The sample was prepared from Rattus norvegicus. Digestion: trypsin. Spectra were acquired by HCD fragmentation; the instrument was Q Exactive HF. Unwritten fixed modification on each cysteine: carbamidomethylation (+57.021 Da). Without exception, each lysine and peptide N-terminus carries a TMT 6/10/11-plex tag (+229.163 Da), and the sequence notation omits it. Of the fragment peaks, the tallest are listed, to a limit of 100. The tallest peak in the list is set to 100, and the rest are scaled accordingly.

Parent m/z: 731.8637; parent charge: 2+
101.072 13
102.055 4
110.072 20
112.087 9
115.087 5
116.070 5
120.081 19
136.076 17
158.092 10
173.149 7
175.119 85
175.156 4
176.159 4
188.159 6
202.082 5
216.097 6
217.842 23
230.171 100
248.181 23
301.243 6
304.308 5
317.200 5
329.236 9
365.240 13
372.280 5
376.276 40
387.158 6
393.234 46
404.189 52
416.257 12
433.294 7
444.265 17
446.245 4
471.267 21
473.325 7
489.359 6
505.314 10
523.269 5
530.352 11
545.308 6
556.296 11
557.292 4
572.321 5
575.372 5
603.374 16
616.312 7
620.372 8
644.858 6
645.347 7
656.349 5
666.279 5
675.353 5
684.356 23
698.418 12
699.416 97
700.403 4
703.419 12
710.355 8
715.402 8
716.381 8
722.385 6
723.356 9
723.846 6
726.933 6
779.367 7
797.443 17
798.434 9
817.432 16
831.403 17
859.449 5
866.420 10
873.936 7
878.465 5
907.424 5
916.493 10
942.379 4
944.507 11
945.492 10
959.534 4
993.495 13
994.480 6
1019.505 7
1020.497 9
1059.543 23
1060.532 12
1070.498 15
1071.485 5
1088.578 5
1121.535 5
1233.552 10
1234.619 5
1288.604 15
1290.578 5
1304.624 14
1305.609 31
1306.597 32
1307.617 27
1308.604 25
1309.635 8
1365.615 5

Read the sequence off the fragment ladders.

The neutral mass calculated from the precursor m/z 731.8637 and charge 2+ is 1461.713 Da.

From the C-terminus, the y series, with water plus one proton (19.018) as its origin:
y1 175.119: +156.101 = R
y3 404.189: +229.070 = a gap that fits D + N (order open)
y5 666.279: +262.090 = a gap that fits D + F, or M + M (order open)
y6 779.367: +113.088 = L/I
y7 907.424: +128.057 = Q
y8 1070.498: +163.074 = Y
Delta mass, final y ion to intact peptide (MH+): 392.22 = Y with the terminal +229.16

The b-ion series, read from the N-terminus, with a start of 1.007 (one proton):
b1 393.234: +392.227 = Y with the terminal +229.16
b2 556.296: +163.062 = Y
b3 684.356: +128.060 = Q
b4 797.443: +113.087 = L/I
b5 944.507: +147.064 = F
b6 1059.543: +115.036 = D
b8 1288.604: +229.061 = a gap that fits D + N (order open)
Gap between the last b ion and the whole peptide (MH+, less water): 156.11 = R

The steps fix YYQLFD{229.061}R, where a mass stands for residues that they leave open. L = Leu or Ile.

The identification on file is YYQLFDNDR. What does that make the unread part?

229.061: ND, 229.070 by calculation
Peptide mass: 1461.709 Da (calculated).

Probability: 0.99
Explained peaks: tag ion 230.171, y1 175.119, y3 404.189, b1 393.234, b6 1059.543, b3 684.356, immonium F 120.081, immonium Y 136.076, b4 797.443, b8 1288.604, y8 1070.498, a1 365.240, immonium Q 101.072, b5 944.507, b2 556.296, y1-NH3 158.092, immonium R-NH3 112.087, p-NH3²⁺ 723.356, y6 779.367, y3-NH3 387.158, y7 907.424, y5 666.279